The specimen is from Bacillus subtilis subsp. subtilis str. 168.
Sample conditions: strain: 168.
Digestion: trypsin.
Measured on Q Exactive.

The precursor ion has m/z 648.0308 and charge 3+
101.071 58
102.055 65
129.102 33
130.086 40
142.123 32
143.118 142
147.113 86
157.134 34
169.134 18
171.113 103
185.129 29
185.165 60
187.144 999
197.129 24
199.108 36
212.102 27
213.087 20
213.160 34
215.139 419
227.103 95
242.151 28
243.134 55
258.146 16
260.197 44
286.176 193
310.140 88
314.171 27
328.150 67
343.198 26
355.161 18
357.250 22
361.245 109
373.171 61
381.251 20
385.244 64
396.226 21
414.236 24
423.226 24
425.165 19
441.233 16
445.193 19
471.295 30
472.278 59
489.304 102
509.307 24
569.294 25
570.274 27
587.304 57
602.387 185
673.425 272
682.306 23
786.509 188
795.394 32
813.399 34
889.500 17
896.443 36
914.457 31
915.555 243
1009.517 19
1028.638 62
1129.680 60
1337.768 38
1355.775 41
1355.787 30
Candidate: TIAVSDPETIELAIQTLK (almost certain)
Mods: none
Elemental formula: C86H148N20O30
Calculated monoisotopic mass: 1941.0670 Da
Error: +1.8 ppm
Backbone bonds with an ion: 15 of 17
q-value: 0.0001
Source protein: Malonyl CoA-acyl carrier protein transacylase (fabD, P71019)
Taxon: Bacillus subtilis
Stretches of unproven order: T1-I2, P7-E8
Fragment matches:
101.071,Imm-Q
102.055,Imm-E
129.102,y(1)-H2O+
130.086,y(1)-NH3+
143.118,internal AV-CO
147.113,y(1)+
157.134,internal IA-CO
171.113,internal AV
185.129,internal IA
187.144,a(2)+
197.129,b(2)-H2O+
199.108,internal PE-CO
213.087,internal DP
215.139,b(2)+
227.103,internal PE
242.151,internal IQ
243.134,internal IE
258.146,internal AVS
260.197,y(2)+
286.176,b(3)+
310.140,internal PET-H2O
314.171,internal ELA
328.150,internal PET
343.198,internal IQT
357.250,a(4)+
361.245,y(3)+
373.171,internal AVSD
385.244,b(4)+
414.236,internal AIQT
441.233,internal PETI
471.295,y(4)-H2O+
472.278,b(5)+
489.304,y(4)+
569.294,b(6)-H2O+
570.274,internal PETIE
587.304,b(6)+
602.387,y(5)+
673.425,y(6)+
786.509,y(7)+
795.394,b(8)-H2O+
813.399,b(8)+
896.443,b(9)-H2O+
915.555,y(8)+
1009.517,b(10)-H2O+
1028.638,y(9)+
1129.680,y(10)+
1337.768,y(12)-H2O+
1355.775,y(12)+